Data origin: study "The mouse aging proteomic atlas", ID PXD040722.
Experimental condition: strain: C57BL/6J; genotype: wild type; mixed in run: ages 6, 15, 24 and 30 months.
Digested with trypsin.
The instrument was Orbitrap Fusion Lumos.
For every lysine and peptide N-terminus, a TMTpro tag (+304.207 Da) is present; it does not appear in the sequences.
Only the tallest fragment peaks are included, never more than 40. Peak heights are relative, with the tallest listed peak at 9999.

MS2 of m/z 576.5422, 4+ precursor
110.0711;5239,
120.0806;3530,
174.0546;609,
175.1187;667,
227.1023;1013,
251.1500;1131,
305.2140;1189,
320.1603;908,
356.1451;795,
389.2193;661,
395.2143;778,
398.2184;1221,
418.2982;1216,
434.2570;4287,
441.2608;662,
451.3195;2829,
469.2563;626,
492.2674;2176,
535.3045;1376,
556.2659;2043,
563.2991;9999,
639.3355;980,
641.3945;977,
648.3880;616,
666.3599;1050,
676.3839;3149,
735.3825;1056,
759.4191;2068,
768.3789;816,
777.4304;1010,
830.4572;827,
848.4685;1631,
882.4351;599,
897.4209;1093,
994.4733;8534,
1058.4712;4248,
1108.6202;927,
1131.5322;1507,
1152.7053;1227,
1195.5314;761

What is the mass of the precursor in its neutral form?
Subtract 1.00728 from the m/z and multiply the result by 4: 2302.140 Da.

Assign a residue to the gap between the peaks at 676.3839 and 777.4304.
The interval measures 101.0465 and matches threonine (T), residue mass 101.0477.

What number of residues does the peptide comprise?
The peptide has 16 residues.

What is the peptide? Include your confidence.
  EELTAFLHPEEFPHM[Oxidation]R - 99%

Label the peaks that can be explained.
110.07: immonium H
120.08: immonium F
175.12: y1
227.10: internal-PE
251.15: internal-LH
305.21: whole tag
320.16: internal-TAF
356.15: internal-PEE
395.21: y3-CH4SO
398.22: internal-FLH
434.26: b1
469.26: internal-AFLH
492.27: y4-CH4SO
535.30: a2
556.27: y4
563.30: b2
639.34: y5-CH4SO
648.39: a3
676.38: b3
759.42: b4-H2O
768.38: y6-CH4SO
777.43: b4
830.46: b5-H2O
848.47: b5
897.42: y7-CH4SO
994.47: y8-CH4SO
1058.47: y8
1108.62: b7
1131.53: y9-CH4SO
1195.53: y9

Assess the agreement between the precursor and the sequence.
That is an error of +0.9 ppm, since the calculated m/z is 576.5417.

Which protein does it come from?
Reticulocalbin-3 (Rcn3, Q8BH97), residues 186 to 201.

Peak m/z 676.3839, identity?
The ion observed at m/z 676.3839 is b3. It represents the first 3 residues (EEL), charge 1+.

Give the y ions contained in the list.
y1, y4, y8 and y9.